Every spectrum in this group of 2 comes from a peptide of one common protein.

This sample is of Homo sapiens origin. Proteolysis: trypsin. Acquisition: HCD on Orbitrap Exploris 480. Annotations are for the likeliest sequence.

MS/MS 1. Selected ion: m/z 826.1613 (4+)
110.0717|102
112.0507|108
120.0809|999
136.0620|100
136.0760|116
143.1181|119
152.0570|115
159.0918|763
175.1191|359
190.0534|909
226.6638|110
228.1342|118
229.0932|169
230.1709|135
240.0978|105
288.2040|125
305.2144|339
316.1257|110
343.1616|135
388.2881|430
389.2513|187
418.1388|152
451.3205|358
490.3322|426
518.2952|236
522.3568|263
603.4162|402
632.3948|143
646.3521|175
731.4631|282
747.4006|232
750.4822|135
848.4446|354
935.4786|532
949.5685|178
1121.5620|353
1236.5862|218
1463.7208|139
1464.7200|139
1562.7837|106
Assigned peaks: 175.1191 [y1 +R] | 288.2040 [y2 +L] | 389.2513 [y3 +T] | 518.2952 [y4 +E] | 646.3521 [y5 +Q] | 747.4006 [y6 +T] | 848.4446 [y7 +T] | 935.4786 [y8 +S] | 1121.5620 [y9 +W] | 1236.5862 [y10 +D] | 1463.7208 [y13 +GGL] | 1562.7837 [y14 +V] | 190.0534 [b1 +[Acetyl]-M[Oxidation]] | 418.1388 [b3 +NN] | 240.0978 [b2-CH4SO] | 228.1342 [int GGL] | 229.0932 [int NN] | 316.1257 [int NNS] | 343.1616 [int GGLD] | 490.3322 [int GK[TMTpro]] | 603.4162 [int IGK[TMTpro]] | 750.4822 [int GK[TMTpro]LF] | 120.0809 [imm F] | 159.0918 [imm W] | 305.2144 [whole tag] | 1464.7200 [y13 isotope]
Call: [Acetyl]-M[Oxidation]NNSGADEIGK[TMTpro]LFVGGLDWSTTQETLR
Estimated confidence: 99%

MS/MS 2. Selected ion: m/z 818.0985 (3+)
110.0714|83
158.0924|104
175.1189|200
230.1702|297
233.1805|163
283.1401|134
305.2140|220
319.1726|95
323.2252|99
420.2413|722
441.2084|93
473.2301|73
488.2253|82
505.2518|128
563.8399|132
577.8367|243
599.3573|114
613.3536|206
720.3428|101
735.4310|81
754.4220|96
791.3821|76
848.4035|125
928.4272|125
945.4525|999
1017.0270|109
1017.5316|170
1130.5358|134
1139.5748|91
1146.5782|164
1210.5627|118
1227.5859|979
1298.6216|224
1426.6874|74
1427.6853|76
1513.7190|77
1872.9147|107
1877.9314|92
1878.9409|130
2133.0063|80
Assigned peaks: 175.1189 [y1 +R] | 319.1726 [y3 +GS] | 505.2518 [y4 +W] | 720.3428 [y6 +SQ] | 791.3821 [y7 +A] | 848.4035 [y8 +G] | 945.4525 [y9 +P] | 473.2301 [y9++] | 1130.5358 [y11 +GQ] | 1227.5859 [y12 +P] | 1298.6216 [y13 +A] | 1426.6874 [y14 +Q] | 1513.7190 [y15 +S] | 1017.0270 [y17++ +SK[TMTpro]] | 420.2413 [b1 +[TMTpro]-D] | 577.8367 [b5++] | 613.3536 [b6++ +A] | 754.4220 [b9++ +PGQ] | 158.0924 [y1-NH3] | 488.2253 [y4-NH3] | 928.4272 [y9-NH3] | 1210.5627 [y12-NH3] | 283.1401 [int PGQ] | 441.2084 [int PGASQ] | 735.4310 [int SK[TMTpro]SQ] | 305.2140 [whole tag] | 1017.5316 [y17++ isotope] | 1427.6853 [y14 isotope]
Call: [TMTpro]-DSK[TMTpro]SQAPGQPGASQWGSR
Estimated confidence: 99%

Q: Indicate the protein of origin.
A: DAZ-associated protein 1 (DAZAP1, Q96EP5).

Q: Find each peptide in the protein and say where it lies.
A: MNNSGADEIGKLFVGGLDWSTTQETLR (1-27), DSKSQAPGQPGASQWGSR (192-209).

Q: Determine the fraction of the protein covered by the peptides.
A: They cover 11% of the protein, 45 of its 407 residues.